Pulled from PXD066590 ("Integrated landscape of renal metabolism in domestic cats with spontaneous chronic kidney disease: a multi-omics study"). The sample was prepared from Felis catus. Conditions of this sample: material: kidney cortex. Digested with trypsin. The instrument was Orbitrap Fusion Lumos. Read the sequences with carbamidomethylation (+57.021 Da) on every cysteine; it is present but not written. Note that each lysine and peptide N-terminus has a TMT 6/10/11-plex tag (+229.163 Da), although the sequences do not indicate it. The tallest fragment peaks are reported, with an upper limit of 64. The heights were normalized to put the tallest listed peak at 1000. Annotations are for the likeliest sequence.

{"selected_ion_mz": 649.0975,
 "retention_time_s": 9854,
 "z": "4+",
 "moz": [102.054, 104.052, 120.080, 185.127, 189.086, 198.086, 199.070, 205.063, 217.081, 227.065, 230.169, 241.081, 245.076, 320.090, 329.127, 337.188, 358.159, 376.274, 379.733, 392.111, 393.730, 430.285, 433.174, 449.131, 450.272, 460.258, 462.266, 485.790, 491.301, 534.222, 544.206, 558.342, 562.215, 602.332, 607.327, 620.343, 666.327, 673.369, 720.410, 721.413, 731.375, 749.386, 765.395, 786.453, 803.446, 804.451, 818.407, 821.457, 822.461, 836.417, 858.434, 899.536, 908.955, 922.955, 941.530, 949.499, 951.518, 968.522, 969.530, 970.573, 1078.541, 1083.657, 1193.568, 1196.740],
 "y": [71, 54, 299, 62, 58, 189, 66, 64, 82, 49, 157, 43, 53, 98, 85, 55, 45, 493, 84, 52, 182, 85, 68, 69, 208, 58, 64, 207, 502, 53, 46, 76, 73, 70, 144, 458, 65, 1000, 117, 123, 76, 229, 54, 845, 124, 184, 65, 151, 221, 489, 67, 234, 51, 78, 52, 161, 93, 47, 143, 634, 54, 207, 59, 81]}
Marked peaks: 376.274 [y1 +K] | 491.301 [y2 +D] | 620.343 [y3 +E] | 749.386 [y4 +E] | 836.417 [y5 +S] | 949.499 [y6 +L] | 1078.541 [y7 +E] | 1193.568 [y8 +D] | 430.285 [b2 +SL] | 558.342 [b3 +Q] | 673.369 [b4 +D] | 786.453 [b5 +I] | 899.536 [b6 +I] | 970.573 [b7 +A] | 1083.657 [b8 +I] | 1196.740 [b9 +L] | 602.332 [y3-H2O] | 731.375 [y4-H2O] | 818.407 [y5-H2O] | 185.127 [IA internal] | 189.086 [SE-CO internal] | 199.070 [SE-H2O internal] | 205.063 [GM(ox) internal] | 217.081 [SE internal] | 227.065 [DE-H2O internal] | 245.076 [DE internal] | 320.090 [GM(ox)D internal] | 358.159 [DEL internal] | 392.111 [M(ox)DE internal] | 433.174 [LGM(ox)D internal] | 449.131 [GM(ox)DE internal] | 102.054 [imm(E)] | 104.052 [imm(M)] | 230.169 [tag ion]
Best match: SLQDIIAILGM(ox)DELSEEDK (confidence 99%)
Calculated mass: 2592.3610 Da
Precursor mass error: -0.0 ppm
Cleavages seen: 16 of 18
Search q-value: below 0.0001
Neutral mass: 2592.361 Da